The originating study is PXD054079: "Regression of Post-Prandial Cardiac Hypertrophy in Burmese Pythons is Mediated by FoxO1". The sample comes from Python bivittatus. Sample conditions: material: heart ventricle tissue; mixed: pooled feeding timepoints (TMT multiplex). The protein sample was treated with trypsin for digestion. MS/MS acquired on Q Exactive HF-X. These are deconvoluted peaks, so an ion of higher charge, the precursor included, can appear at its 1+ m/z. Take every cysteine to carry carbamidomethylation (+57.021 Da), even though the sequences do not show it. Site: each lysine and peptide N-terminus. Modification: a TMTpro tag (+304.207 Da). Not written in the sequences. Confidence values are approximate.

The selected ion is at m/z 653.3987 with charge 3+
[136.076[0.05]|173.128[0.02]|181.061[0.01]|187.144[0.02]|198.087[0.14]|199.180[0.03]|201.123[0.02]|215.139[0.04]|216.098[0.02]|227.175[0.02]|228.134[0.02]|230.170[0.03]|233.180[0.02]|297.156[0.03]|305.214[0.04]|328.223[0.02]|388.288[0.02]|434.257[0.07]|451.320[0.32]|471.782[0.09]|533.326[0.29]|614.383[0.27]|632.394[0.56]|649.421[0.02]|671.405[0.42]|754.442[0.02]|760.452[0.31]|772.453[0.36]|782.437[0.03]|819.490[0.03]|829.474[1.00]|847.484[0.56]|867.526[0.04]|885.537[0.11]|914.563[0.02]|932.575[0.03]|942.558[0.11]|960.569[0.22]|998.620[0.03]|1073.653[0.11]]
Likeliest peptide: EVVQSLLLTGYK, probability 0.99
Calculated monoisotopic mass: 1957.1745 Da | Precursor mass error: -0.1 ppm | Intensity explained: 95% | Cleavages seen: 11 of 11 | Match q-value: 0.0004 | Taxon: Python bivittatus | Measured neutral mass: 1957.174 Da | Stretches of unproven order: none
Peak annotations: Y immonium (136.076), internal-SL-CO (173.128), internal-LT-CO (187.144), internal-QS-H2O (198.087), internal-LL-CO (199.180), internal-SL (201.123), internal-LT (215.139), internal-QS (216.098), internal-LL (227.175), internal-VQ (228.134), whole tag (305.214), internal-LLT (328.223), b(1) (434.257), y(1) (451.320), b(2) (533.326), y(2) (614.383), b(3) (632.394), y(3) (671.405), y(4)-H2O (754.442), b(4) (760.452), y(4) (772.453), a(5) (819.490), b(5)-H2O (829.474), b(5) (847.484), y(5)-H2O (867.526), y(5) (885.537), a(6) (932.575), b(6)-H2O (942.558), b(6) (960.569), y(6) (998.620), b(7) (1073.653)